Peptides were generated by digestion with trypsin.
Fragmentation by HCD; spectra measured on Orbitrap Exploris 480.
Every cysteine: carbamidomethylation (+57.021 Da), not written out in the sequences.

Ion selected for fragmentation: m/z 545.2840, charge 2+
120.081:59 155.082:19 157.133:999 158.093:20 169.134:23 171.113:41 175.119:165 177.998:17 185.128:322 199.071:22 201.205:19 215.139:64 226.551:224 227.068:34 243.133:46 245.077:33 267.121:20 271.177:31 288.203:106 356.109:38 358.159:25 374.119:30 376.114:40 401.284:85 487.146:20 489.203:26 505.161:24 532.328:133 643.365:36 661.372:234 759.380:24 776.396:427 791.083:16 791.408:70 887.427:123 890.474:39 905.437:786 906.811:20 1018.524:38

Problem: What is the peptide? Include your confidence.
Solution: ALEN(+0.98)EMLLR (0.99)

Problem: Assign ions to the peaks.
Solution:
* 157.133 = a2
* 158.093 = y1-NH3
* 175.119 = y1
* 185.128 = b2
* 215.139 = int LE-CO
* 227.068 = int EN(+0.98)-H2O
* 243.133 = int LE
* 245.077 = int EN(+0.98)
* 271.177 = y2-NH3
* 288.203 = y2
* 356.109 = int EN(+0.98)E-H2O
* 358.159 = int LEN(+0.98)
* 374.119 = int EN(+0.98)E
* 376.114 = int N(+0.98)EM
* 401.284 = y3
* 489.203 = int N(+0.98)EML
* 505.161 = int EN(+0.98)EM
* 532.328 = y4
* 643.365 = y5-H2O
* 661.372 = y5
* 776.396 = y6
* 887.427 = y7-H2O
* 905.437 = y7
* 1018.524 = y8

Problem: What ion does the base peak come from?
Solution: Peak at m/z 157.133, assigned a2: the first 2 residues (AL), charge 1+, minus CO.

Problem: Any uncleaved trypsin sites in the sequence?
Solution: It has none.